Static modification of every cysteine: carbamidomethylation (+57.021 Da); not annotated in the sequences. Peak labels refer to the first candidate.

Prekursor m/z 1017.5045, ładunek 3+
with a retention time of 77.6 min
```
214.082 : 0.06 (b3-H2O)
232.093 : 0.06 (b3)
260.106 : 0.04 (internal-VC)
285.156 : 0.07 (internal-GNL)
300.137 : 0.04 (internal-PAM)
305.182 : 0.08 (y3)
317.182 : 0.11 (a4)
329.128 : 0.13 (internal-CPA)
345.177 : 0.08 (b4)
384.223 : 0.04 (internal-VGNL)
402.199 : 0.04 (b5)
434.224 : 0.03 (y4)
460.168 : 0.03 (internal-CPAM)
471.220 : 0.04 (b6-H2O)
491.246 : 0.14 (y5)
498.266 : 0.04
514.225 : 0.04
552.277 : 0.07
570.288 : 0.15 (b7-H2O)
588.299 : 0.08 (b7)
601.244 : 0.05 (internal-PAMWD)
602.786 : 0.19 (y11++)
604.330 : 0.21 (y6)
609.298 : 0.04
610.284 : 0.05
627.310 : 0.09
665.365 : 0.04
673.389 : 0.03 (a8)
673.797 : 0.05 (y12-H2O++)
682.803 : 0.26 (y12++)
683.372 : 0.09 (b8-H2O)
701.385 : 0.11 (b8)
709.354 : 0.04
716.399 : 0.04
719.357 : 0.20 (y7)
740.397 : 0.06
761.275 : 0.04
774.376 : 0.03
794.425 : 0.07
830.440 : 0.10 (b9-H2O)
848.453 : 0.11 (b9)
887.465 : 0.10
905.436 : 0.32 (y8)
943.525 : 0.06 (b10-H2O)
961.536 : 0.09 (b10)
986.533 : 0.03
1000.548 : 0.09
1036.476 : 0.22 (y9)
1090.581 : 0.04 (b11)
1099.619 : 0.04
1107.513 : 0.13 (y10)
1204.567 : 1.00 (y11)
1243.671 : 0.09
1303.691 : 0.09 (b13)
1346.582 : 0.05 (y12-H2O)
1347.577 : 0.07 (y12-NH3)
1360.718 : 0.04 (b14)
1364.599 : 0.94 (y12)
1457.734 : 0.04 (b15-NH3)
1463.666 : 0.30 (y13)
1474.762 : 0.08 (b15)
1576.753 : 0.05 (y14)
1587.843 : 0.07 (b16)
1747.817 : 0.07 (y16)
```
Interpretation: SSGIGSVLFIENVGNLVCPAMWDLGESAK
Match confidence: very high, 99%
Modified residues: only the fixed ones; Chemical formula: C134H212N34O43S2; Calculated monoisotopic mass: 3049.4889 Da; Mass error: +0.9 ppm; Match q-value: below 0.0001; Protein match: Hydrogenase maturation factor HypB (hypB, P31902); Observed mass: 3049.492 Da; Stretches of unproven order: S1-G3, S6-V7, N12-V13, S27-K29

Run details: This sample is of Cupriavidus necator H16 origin. Sample details: strain: H16 (DSM 428); genome: GCA_000009285.2; material: whole cells; setting: chemostat steady state; medium: minimal medium, ammonium limitation (fructose carbon source); dilution rate: 0.20 per hour. Peptides were produced with trypsin as the protease. Instrument = Q Exactive HF; fragmentation = HCD.